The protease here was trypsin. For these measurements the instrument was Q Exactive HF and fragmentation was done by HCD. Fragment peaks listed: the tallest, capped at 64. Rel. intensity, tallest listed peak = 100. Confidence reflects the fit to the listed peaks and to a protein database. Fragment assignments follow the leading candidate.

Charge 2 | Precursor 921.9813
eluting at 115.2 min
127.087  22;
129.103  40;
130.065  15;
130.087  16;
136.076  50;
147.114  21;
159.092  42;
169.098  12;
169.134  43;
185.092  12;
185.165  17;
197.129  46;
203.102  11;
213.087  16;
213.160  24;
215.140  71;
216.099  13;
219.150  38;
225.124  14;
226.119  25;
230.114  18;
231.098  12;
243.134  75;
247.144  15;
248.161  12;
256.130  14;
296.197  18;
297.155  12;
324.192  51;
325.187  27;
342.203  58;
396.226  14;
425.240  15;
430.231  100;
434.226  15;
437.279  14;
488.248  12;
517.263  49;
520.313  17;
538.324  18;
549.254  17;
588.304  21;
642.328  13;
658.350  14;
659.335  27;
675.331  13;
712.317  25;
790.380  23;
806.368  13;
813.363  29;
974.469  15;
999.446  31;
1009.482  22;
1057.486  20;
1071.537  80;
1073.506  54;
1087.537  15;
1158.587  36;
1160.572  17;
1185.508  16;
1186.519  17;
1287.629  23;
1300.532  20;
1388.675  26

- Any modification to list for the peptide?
  Yes. Modification list: deamidation on Q6.

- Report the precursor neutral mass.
  1841.948 Da. Working: subtract the proton mass 1.00728 from the m/z, then multiply by 2.

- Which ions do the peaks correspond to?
  - 129.103: y1-H2O
- 130.087: y1-NH3
- 147.114: y1
- 169.098: PA internal
- 185.092: SP internal
- 185.165: IV-CO internal
- 203.102: TQ[+0.9840]-CO internal
- 213.087: TQ[+0.9840]-H2O internal
- 213.160: IV internal
- 215.140: a2
- 225.124: b2-H2O
- 230.114: AAS internal
- 231.098: TQ[+0.9840] internal
- 243.134: b2
- 256.130: SPA internal
- 324.192: b3-H2O
- 342.203: b3
- 430.231: y4
- 437.279: b4-H2O
- 517.263: y5
- 538.324: b5-H2O
- 588.304: y6
- 659.335: y7
- 790.380: y8
- 1158.587: y12
- 1287.629: y13
- 1388.675: y14

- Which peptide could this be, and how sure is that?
  #1 EIVLTQ[+0.9840]SPALMAASPGEK (confidence 99%)

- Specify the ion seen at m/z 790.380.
  The peak at m/z 790.380 comes from y8, that is, the last 8 residues (MAASPGEK), charge 1+.